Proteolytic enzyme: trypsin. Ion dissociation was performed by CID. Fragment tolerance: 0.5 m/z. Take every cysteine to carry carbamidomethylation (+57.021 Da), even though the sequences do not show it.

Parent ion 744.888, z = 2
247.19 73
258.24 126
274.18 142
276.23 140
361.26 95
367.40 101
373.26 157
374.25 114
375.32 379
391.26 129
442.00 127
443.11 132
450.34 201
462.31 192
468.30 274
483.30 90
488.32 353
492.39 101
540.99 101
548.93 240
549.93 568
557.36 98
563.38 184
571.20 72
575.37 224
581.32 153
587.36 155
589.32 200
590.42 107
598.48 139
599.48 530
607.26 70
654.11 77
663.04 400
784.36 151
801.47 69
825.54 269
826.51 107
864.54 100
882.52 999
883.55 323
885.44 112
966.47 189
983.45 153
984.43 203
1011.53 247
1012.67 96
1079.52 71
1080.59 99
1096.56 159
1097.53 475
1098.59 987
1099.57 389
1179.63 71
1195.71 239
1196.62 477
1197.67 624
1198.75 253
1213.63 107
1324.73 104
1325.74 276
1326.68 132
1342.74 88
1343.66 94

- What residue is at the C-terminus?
  K = lysine.

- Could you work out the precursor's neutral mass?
  Result 1487.761 Da; calc: (m/z − 1.00728) × 2.

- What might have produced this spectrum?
  QYVSEGHTVIVEK (secure)

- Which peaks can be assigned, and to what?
  258.24 (y2-18), 274.18 (b2-18), 276.23 (y2), 373.26 (b3-18), 375.32 (y3), 391.26 (b3), 442.00 (y8^2), 450.34 (a4), 488.32 (y4), 549.93 (y10^2), 587.36 (y5), 589.32 (b5-18), 599.48 (y11^2), 607.26 (b5), 784.36 (b7-17), 801.47 (b7), 825.54 (y7), 826.51 (y7 M+1), 864.54 (y8-18), 882.52 (y8), 883.55 (y8 M+1), 885.44 (b8-17), 983.45 (b9-18), 984.43 (b9-17), 1011.53 (y9), 1012.67 (y9 M+1), 1080.59 (y10-18), 1096.56 (b10-18), 1097.53 (b10-17), 1098.59 (y10), 1099.57 (y10 M+1), 1179.63 (y11-18), 1195.71 (b11-18), 1196.62 (b11-17), 1197.67 (y11), 1198.75 (y11 M+1), 1213.63 (b11), 1324.73 (b12-18), 1325.74 (b12-17), 1326.68 (b12-17 M+1), 1342.74 (b12 or y12-18), 1343.66 (y12-17)

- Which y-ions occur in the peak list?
  y2, y3, y4, y5, y7, y8, y9, y10 and y11.

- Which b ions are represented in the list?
  b3, b5, b7 and b11.